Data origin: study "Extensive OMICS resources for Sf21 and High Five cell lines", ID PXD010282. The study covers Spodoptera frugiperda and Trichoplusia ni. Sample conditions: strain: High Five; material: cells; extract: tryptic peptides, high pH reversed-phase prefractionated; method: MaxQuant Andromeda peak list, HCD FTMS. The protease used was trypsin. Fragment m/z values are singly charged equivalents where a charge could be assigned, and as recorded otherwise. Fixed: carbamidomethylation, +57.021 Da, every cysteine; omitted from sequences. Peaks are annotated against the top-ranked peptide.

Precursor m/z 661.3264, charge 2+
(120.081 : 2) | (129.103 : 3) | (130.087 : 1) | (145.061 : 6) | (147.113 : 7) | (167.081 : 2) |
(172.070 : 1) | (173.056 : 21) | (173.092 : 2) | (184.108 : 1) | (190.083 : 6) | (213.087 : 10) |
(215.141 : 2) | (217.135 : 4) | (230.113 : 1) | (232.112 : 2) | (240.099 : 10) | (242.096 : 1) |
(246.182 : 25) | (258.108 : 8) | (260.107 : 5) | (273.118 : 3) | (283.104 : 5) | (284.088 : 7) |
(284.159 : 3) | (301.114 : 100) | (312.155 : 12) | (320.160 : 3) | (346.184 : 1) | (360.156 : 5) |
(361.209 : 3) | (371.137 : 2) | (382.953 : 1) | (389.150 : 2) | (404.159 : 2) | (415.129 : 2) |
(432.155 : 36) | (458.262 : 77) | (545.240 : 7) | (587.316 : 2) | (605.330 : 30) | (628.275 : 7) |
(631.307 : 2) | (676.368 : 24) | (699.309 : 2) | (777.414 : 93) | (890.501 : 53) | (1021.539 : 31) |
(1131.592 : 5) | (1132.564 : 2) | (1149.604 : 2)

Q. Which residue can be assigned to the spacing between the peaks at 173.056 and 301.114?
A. A difference of 128.058 is observed; it matches glutamine (Q), residue mass 128.059.

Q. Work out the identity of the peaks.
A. 147.113 = y1, 246.182 = y2, 361.209 = y3, 458.262 = y4, 605.330 = y5, 676.368 = y6, 777.414 = y7, 890.501 = y8, 1021.539 = y9, 1149.604 = y10, 173.056 = b1, 301.114 = b2, 432.155 = b3, 545.240 = b4, 129.103 = y1-H2O, 130.087 = y1-NH3, 587.316 = y5-H2O, 1131.592 = y10-H2O, 1132.564 = y10-NH3, 283.104 = b2-H2O, 284.088 = b2-NH3, 415.129 = b3-NH3, 628.275 = b5-H2O, 699.309 = b6-H2O, 145.061 = a1, 273.118 = a2, 404.159 = a3, 173.092 = TA internal, 213.087 = PD internal, 215.141 = IT internal, 232.112 = QM-CO internal, 260.107 = QM internal, 312.155 = PDV internal, 320.160 = TAF internal, 360.156 = FPD internal, 120.081 = immonium F

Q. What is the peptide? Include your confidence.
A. (carb)-EQMITAFPDVK
Probability correct: 0.90
Next best: n/a

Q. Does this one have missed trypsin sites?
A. Zero missed sites.

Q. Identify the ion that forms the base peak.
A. m/z 301.114, ion b2, the first 2 residues (EQ), charge 1+.